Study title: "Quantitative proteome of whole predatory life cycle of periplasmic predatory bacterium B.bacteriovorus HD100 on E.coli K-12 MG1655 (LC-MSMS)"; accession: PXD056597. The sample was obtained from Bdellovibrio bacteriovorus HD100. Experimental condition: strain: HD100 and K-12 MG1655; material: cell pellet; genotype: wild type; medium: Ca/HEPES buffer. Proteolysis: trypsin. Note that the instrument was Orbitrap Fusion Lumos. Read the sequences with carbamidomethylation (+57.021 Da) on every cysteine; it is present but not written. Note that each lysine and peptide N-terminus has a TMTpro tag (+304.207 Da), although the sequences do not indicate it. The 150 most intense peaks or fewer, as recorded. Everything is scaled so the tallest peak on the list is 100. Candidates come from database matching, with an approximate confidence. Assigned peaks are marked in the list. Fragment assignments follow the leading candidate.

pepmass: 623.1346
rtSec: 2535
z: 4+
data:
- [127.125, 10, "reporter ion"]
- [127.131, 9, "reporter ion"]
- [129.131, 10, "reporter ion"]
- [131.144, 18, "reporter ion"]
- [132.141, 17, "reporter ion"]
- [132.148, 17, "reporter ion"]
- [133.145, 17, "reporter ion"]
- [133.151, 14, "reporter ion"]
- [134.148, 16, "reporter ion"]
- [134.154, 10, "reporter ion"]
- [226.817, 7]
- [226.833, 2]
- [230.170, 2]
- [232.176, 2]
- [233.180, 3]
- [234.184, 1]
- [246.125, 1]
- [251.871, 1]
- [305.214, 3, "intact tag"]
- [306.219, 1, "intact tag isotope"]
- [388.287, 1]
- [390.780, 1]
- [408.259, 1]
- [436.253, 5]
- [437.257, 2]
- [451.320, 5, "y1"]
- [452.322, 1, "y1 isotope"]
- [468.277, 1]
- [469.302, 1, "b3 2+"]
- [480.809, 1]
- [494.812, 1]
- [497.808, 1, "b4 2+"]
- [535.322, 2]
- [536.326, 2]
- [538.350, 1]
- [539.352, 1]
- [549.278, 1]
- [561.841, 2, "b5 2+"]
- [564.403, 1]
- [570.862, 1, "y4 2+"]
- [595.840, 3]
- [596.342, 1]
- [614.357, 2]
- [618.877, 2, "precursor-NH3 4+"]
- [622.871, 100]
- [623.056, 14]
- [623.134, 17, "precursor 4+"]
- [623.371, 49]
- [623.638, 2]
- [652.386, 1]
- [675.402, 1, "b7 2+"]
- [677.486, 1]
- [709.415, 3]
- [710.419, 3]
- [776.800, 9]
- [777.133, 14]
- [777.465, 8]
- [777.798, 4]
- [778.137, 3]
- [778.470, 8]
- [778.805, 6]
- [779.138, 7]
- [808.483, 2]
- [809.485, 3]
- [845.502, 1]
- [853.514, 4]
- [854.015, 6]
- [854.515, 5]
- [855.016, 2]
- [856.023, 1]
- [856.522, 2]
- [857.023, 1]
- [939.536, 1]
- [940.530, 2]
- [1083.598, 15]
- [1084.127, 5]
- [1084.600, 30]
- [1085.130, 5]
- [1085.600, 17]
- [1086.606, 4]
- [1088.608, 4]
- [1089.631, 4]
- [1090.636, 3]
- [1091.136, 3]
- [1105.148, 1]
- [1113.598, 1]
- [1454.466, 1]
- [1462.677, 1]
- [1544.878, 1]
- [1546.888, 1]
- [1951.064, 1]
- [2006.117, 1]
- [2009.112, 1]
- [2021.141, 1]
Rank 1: KAEGQLNEQKK (prob. 0.90)
Mods: only the fixed ones
Elemental formula: C85[13C]28H193N21[15N]8O31
Error: -1.1 ppm
Explained intensity: 30%
Order taken from the database: K1-E3, L6-N7, E8-K10